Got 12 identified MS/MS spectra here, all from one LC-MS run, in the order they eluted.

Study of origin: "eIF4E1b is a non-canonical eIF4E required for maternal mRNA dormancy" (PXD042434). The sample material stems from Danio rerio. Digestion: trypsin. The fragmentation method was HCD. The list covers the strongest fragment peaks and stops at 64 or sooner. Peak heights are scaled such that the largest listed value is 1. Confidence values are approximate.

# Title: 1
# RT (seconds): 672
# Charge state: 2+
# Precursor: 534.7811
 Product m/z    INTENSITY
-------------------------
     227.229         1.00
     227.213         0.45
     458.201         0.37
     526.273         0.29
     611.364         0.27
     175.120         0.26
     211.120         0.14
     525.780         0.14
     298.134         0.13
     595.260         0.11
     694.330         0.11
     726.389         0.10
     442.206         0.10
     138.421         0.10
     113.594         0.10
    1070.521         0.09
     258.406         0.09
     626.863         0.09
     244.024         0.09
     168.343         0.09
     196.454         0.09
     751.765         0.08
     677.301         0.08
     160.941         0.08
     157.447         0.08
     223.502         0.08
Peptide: ARDDHVISR
Est. probability: 0.99
Lower-ranked matches: nothing close
Molecular formula: C43H73N17O15 | Protein's organism: Danio rerio | Stretches of unproven order: A1-D3, I7-S8
Peak labels:
mz,ion
175.120,y1
611.364,y5
726.389,y6
458.201,b4
595.260,b5
298.134,b5(2+)
694.330,b6
211.120,b2-NH3
677.301,b6-NH3
525.780,parent-H2O(2+)
526.273,parent-NH3(2+)

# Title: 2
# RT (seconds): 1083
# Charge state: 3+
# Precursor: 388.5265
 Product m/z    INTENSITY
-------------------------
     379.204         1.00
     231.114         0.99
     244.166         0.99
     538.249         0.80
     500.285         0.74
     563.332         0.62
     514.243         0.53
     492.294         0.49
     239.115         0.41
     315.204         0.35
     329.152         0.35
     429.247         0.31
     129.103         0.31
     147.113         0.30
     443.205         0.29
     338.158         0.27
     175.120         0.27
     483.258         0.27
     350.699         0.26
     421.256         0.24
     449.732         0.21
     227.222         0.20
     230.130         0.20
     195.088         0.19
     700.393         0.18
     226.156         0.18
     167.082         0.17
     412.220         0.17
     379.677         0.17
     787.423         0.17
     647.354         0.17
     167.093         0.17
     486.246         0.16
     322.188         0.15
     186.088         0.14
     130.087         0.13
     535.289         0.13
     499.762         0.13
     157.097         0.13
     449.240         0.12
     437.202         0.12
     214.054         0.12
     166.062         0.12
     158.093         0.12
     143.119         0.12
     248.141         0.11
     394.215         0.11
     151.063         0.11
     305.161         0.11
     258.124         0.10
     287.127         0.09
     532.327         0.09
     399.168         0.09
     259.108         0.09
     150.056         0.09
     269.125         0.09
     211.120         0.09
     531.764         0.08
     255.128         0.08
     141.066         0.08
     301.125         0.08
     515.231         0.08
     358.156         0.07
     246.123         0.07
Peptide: TM[+15.9949]QSHAAVFR
Est. probability: 0.99
Lower-ranked matches: nothing close
Molecular formula: C49H78N16O15S | Protein's organism: Danio rerio | Stretches of unproven order: M2-Q3
Peak labels:
mz,ion
175.120,y1
322.188,y2
421.256,y3
492.294,y4
563.332,y5
700.393,y6
350.699,y6(2+)
787.423,y7
394.215,y7(2+)
531.764,y9(2+)
301.125,b5(2+)
158.093,y1-NH3
305.161,y2-NH3
449.240,y8-H2O(2+)
449.732,y8-NH3(2+)
499.762,y9-CH4SO(2+)

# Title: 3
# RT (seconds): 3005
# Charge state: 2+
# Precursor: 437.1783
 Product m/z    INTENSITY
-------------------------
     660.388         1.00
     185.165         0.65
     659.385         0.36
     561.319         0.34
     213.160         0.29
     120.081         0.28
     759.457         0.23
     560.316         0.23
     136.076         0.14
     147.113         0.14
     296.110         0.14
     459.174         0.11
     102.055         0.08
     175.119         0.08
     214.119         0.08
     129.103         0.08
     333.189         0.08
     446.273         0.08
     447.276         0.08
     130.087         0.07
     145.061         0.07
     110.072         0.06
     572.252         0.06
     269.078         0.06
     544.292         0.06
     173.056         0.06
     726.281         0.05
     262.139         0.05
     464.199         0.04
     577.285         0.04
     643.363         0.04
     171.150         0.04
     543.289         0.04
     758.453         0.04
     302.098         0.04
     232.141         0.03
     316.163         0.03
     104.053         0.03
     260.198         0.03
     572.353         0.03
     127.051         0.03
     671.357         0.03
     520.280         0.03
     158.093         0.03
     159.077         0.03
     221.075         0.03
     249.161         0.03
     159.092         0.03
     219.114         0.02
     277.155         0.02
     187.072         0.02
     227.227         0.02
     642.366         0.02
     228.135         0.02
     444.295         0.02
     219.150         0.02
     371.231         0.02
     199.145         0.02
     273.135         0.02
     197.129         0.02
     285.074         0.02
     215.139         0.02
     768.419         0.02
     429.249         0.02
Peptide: DGEIYC[+45.9877]K
Est. probability: 0.90
Lower-ranked matches: nothing close
Peak labels:
mz,ion
147.113,y1
296.110,y2
459.174,y3
173.056,b2
302.098,b3
129.103,y1-H2O
130.087,y1-NH3
145.061,a2
102.055,imm E
136.076,imm Y
Probably mixed in: IVVNLTGR, charge 2, m/z 436.27; its peaks: y1 175.119, b2 213.160, y2 232.141, y3 333.189, y4 446.273, y5 560.316, y6 659.385, y7 758.453

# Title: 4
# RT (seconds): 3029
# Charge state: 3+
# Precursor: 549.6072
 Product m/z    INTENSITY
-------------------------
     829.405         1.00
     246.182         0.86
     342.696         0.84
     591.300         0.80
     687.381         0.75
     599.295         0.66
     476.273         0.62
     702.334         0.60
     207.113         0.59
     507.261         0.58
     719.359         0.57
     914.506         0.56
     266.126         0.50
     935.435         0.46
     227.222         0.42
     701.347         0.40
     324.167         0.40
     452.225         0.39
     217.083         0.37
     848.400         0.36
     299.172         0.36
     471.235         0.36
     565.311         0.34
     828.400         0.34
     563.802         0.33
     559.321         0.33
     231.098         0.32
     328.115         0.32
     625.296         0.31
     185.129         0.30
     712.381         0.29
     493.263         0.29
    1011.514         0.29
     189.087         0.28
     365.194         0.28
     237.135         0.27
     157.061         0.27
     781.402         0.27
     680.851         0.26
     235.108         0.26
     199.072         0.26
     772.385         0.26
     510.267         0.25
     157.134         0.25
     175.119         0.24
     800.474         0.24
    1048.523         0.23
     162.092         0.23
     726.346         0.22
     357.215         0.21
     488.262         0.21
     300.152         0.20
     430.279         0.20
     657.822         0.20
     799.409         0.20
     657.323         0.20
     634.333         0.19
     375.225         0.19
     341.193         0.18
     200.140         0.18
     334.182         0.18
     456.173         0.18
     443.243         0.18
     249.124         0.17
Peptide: FSVHQLSEQDTEVK
Est. probability: 0.99
Lower-ranked matches: nothing close
Molecular formula: C71H111N19O26 | Protein's organism: Danio rerio | Stretches of unproven order: F1-S2, V13-K14
Peak labels:
mz,ion
246.182,y2
375.225,y3
476.273,y4
591.300,y5
719.359,y6
848.400,y7
935.435,y8
1048.523,y9
657.323,y11(2+)
235.108,b2
471.235,b4
599.295,b5
300.152,b5(2+)
712.381,b6
799.409,b7
357.215,y3-H2O
701.347,y6-H2O
702.334,y6-NH3
781.402,b7-H2O
207.113,a2
443.243,a4
324.167,internal-SVH
365.194,internal-VHQ
452.225,internal-SVHQ
657.822,y11(2+)+i

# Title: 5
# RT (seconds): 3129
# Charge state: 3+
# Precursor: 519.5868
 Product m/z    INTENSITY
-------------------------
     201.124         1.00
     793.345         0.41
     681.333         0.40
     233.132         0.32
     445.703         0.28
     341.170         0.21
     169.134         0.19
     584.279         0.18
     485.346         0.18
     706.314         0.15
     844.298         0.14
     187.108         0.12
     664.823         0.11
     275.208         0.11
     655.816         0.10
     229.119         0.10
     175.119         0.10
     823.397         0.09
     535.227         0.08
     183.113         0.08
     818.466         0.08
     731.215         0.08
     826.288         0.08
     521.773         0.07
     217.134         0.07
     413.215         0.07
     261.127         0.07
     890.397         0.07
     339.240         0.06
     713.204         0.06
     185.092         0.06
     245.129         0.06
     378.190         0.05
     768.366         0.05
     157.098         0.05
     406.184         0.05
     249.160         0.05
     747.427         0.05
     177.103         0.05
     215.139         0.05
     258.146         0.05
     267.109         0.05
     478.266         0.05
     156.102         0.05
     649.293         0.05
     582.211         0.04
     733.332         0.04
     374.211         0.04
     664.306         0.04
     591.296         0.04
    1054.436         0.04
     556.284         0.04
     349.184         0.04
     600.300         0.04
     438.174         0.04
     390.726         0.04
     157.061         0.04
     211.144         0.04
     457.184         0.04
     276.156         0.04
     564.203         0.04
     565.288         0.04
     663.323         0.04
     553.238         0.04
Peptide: DLEEDHAC[+45.9877]IPLKK
Est. probability: 0.90
Lower-ranked matches: nothing close
Peak labels:
mz,ion
275.208,y2
485.346,y4
747.427,y6
818.466,y7
478.266,y8(2+)
600.300,y10(2+)
664.823,y11(2+)
229.119,b2
591.296,y10-H2O(2+)
655.816,y11-H2O(2+)
201.124,a2
339.240,internal-PLK

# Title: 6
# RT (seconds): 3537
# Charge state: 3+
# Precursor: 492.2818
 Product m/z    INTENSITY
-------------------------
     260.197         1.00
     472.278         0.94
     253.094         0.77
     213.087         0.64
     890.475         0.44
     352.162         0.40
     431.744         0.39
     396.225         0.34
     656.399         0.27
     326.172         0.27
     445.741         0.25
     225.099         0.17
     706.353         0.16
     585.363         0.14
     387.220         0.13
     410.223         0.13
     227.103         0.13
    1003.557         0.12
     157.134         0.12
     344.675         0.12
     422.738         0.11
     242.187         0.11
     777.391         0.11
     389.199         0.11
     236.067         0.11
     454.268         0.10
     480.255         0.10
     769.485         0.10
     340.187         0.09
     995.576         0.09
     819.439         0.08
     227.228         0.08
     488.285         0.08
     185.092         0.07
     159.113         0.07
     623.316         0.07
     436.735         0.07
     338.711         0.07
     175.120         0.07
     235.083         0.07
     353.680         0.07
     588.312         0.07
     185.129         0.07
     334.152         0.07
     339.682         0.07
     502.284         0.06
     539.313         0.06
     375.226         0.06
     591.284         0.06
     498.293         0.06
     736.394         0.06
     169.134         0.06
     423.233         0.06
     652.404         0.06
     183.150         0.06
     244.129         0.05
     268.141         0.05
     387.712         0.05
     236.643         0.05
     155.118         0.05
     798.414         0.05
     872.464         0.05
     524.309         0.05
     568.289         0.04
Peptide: DHVKPEIAIPDLK
Est. probability: 0.99
Lower-ranked matches: nothing close
Molecular formula: C67H111N17O20 | Stretches of unproven order: D1-H2, P5-E6, L12-K13
Peak labels:
mz,ion
260.197,y2
375.226,y3
472.278,y4
236.643,y4(2+)
585.363,y5
656.399,y6
769.485,y7
995.576,y9
498.293,y9(2+)
253.094,b2
352.162,b3
480.255,b4
706.353,b6
353.680,b6(2+)
819.439,b7
410.223,b7(2+)
890.475,b8
445.741,b8(2+)
1003.557,b9
502.284,b9(2+)
242.187,y2-H2O
454.268,y4-H2O
235.083,b2-H2O
334.152,b3-H2O
344.675,b6-H2O(2+)
872.464,b8-H2O
436.735,b8-H2O(2+)
225.099,a2
157.134,internal-IA-CO
185.092,internal-PD-CO
185.129,internal-IA
213.087,internal-PD
227.103,internal-PE
326.172,internal-IPD
340.187,internal-PEI
524.309,internal-PEIAI

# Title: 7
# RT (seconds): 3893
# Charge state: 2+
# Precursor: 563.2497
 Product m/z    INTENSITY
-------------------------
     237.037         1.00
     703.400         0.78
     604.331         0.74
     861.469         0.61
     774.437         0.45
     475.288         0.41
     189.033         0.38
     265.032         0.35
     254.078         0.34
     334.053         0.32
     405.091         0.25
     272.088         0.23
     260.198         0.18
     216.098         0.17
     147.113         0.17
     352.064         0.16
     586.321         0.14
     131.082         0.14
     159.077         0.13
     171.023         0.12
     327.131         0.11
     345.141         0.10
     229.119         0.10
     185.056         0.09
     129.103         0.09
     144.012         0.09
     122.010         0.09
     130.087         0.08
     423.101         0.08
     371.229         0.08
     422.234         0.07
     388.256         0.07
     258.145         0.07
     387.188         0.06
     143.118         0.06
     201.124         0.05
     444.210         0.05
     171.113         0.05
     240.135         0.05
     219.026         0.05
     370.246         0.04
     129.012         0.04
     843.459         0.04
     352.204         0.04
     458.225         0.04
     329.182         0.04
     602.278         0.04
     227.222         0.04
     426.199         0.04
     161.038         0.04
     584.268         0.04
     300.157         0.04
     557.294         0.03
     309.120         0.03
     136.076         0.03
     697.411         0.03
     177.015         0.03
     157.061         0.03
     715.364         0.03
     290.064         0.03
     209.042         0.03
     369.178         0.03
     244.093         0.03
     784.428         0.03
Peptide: DC[+45.9877]SAVESQLK
Est. probability: 0.90
Lower-ranked matches: nothing close
Protein's organism: Danio rerio
Peak labels:
mz,ion
147.113,y1
260.198,y2
388.256,y3
475.288,y4
604.331,y5
703.400,y6
352.204,y6(2+)
774.437,y7
861.469,y8
265.032,b2
352.064,b3
423.101,b4
129.103,y1-H2O
130.087,y1-NH3
370.246,y3-H2O
371.229,y3-NH3
586.321,y5-H2O
843.459,y8-H2O
422.234,y8-H2O(2+)
334.053,b3-H2O
405.091,b4-H2O
237.037,a2
131.082,internal-SA-CO
143.118,internal-AV-CO
159.077,internal-SA
171.113,internal-AV
201.124,internal-VE-CO
216.098,internal-SQ
229.119,internal-VE
240.135,internal-SAV-H2O
258.145,internal-SAV
300.157,internal-AVE
327.131,internal-ESQ-H2O
329.182,internal-SQL
345.141,internal-ESQ
387.188,internal-SAVE
444.210,internal-VESQ
458.225,internal-ESQL

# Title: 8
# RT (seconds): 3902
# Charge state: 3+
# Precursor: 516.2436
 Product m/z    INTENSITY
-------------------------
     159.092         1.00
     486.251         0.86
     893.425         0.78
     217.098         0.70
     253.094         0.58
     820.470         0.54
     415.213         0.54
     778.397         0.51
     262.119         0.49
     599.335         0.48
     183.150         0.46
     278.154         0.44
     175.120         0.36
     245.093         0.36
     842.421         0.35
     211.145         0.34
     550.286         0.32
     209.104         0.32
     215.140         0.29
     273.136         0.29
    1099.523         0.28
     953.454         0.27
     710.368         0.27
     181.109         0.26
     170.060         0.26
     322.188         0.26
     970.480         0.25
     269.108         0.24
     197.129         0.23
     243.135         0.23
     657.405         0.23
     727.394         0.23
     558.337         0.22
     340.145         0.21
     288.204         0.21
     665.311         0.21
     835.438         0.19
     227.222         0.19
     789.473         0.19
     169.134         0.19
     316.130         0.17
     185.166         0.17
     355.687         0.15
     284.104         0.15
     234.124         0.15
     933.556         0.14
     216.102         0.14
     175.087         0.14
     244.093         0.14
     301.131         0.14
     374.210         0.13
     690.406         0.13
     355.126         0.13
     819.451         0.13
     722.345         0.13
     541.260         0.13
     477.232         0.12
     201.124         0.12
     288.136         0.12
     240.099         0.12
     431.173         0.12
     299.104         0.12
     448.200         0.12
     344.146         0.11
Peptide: FNWEQDQIAHMK
Est. probability: 0.99
Lower-ranked matches: nothing close
Molecular formula: C69H99N19O20S | Protein's organism: Danio rerio | Stretches of unproven order: F1-N2, M11-K12
Peak labels:
mz,ion
278.154,y2
415.213,y3
486.251,y4
599.335,y5
727.394,y6
842.421,y7
970.480,y8
1099.523,y9
262.119,b2
448.200,b3
710.368,y6-NH3
355.687,y6-NH3(2+)
953.454,y8-NH3
477.232,y8-NH3(2+)
541.260,y9-H2O(2+)
245.093,b2-NH3
431.173,b3-NH3
234.124,a2
322.188,internal-IAH
340.145,internal-AHM
159.092,imm W

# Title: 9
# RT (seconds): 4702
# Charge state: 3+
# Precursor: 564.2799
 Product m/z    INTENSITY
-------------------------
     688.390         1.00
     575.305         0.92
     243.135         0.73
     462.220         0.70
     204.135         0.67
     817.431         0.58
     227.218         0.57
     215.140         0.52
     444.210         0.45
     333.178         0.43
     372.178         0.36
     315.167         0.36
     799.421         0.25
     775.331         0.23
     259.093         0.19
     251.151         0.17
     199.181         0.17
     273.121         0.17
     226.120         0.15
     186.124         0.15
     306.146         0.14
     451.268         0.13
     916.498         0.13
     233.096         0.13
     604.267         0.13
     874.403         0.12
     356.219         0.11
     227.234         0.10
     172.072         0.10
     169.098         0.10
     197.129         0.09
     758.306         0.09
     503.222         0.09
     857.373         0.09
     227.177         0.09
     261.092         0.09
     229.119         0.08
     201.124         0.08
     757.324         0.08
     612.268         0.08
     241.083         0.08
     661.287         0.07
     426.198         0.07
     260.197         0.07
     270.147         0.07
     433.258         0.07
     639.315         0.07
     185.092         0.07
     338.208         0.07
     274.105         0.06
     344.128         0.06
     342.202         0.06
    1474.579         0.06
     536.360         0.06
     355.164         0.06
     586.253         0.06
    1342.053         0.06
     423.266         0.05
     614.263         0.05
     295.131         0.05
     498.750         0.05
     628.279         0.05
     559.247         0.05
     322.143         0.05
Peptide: LEEMTGNVELLEEGK
Est. probability: 0.99
Lower-ranked matches: nothing close
Molecular formula: C71H119N17O28S | Protein's organism: Danio rerio | Stretches of unproven order: L1-E2, G14-K15
Peak labels:
mz,ion
204.135,y2
333.178,y3
462.220,y4
575.305,y5
688.390,y6
817.431,y7
916.498,y8
243.135,b2
372.178,b3
503.222,b4
604.267,b5
661.287,b6
775.331,b7
874.403,b8
186.124,y2-H2O
315.167,y3-H2O
444.210,y4-H2O
799.421,y7-H2O
586.253,b5-H2O
757.324,b7-H2O
758.306,b7-NH3
857.373,b8-NH3
215.140,a2
172.072,internal-GN
199.181,internal-LL-CO
201.124,internal-VE-CO
227.177,internal-LL
229.119,internal-VE
233.096,internal-MT
241.083,internal-EE-H2O
259.093,internal-EE
261.092,internal-EM
273.121,internal-TGN
338.208,internal-ELL-H2O
342.202,internal-VEL
356.219,internal-ELL

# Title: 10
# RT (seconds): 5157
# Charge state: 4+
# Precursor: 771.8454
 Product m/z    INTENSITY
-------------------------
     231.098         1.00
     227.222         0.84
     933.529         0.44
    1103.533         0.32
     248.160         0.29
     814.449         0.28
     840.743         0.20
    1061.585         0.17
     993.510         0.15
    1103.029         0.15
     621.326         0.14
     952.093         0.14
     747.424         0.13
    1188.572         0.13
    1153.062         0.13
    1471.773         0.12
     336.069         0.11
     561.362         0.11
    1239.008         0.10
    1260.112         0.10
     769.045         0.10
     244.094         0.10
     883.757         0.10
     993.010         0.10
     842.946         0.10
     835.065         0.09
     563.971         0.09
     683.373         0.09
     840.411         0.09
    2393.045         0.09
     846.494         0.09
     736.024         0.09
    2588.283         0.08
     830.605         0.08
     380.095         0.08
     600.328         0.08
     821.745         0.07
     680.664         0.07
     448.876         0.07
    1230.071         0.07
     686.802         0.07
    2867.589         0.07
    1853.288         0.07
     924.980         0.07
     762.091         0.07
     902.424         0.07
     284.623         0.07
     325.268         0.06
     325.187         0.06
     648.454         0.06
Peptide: TEC[+45.9877]GEGSAVC[+45.9877]AHYLTSGQHQSVGELSLTK
Est. probability: 0.90
Lower-ranked matches: nothing close
Protein's organism: Danio rerio
Peak labels:
mz,ion
248.160,y2
561.362,y5
747.424,y7
846.494,y8
933.529,y9
1061.585,y10
842.946,y16(2+)
993.010,y18(2+)
1103.029,y20(2+)
1260.112,y24(2+)
840.411,y24(3+)
902.424,y26(3+)
952.093,y27(3+)
231.098,b2
380.095,b3
244.094,internal-GEG
336.069,internal-EC[+45.9877]G
840.743,y24(3+)+i
993.510,y18(2+)+i
1103.533,y20(2+)+i

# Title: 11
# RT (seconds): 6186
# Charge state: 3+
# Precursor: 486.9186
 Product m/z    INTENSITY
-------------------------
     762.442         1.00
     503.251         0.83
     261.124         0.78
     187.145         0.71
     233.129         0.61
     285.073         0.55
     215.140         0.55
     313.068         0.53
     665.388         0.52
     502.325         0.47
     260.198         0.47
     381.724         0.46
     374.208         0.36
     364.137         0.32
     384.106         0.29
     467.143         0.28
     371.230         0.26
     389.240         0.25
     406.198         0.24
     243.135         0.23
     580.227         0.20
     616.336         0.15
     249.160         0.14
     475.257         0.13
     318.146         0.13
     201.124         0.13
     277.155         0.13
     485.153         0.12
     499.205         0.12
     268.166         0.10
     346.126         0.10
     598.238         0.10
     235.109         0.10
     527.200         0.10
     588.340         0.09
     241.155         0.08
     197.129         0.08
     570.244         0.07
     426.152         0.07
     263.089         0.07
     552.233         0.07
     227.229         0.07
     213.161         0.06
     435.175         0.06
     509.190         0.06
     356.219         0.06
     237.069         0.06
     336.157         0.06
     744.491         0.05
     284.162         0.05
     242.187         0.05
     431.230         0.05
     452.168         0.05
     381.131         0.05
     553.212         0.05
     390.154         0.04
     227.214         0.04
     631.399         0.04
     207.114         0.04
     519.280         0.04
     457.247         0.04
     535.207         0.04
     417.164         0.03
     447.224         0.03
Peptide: TLC[+45.9877]YAVPYIEIK
Est. probability: 0.90
Lower-ranked matches: nothing close
Peak labels:
mz,ion
260.198,y2
389.240,y3
502.325,y4
665.388,y5
762.442,y6
381.724,y6(2+)
215.140,b2
364.137,b3
527.200,b4
598.238,b5
242.187,y2-H2O
371.230,y3-H2O
197.129,b2-H2O
346.126,b3-H2O
509.190,b4-H2O
580.227,b5-H2O
187.145,a2
499.205,a4
570.244,a5
207.114,internal-YA-CO
233.129,internal-PY-CO
235.109,internal-YA
243.135,internal-IE
249.160,internal-YI-CO
261.124,internal-PY
263.089,internal-LC[+45.9877]
268.166,internal-AVP
277.155,internal-YI
285.073,internal-C[+45.9877]Y-CO
313.068,internal-C[+45.9877]Y
356.219,internal-IEI
374.208,internal-PYI
384.106,internal-C[+45.9877]YA
406.198,internal-YIE
426.152,internal-LC[+45.9877]Y
431.230,internal-YAVP
503.251,internal-PYIE
519.280,internal-YIEI
616.336,internal-PYIEI

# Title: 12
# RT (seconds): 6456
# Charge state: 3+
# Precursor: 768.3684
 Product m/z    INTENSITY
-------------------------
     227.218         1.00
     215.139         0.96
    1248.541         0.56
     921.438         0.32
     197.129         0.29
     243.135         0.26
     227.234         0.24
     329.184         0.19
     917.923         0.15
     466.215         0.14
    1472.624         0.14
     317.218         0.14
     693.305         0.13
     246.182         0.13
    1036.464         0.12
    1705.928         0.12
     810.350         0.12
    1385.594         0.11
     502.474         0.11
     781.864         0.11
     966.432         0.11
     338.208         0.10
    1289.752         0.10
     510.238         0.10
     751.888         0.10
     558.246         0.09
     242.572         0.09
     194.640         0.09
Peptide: ELLNTLFSHPDDPNLMC[+45.9877]AVK
Est. probability: 0.90
Lower-ranked matches: nothing close
Protein's organism: Danio rerio
Peak labels:
mz,ion
246.182,y2
317.218,y3
466.215,y4
921.438,y8
1036.464,y9
1248.541,y11
1385.594,y12
693.305,y12(2+)
1472.624,y13
810.350,y14(2+)
243.135,b2
338.208,b3-H2O
215.139,a2
329.184,internal-LNT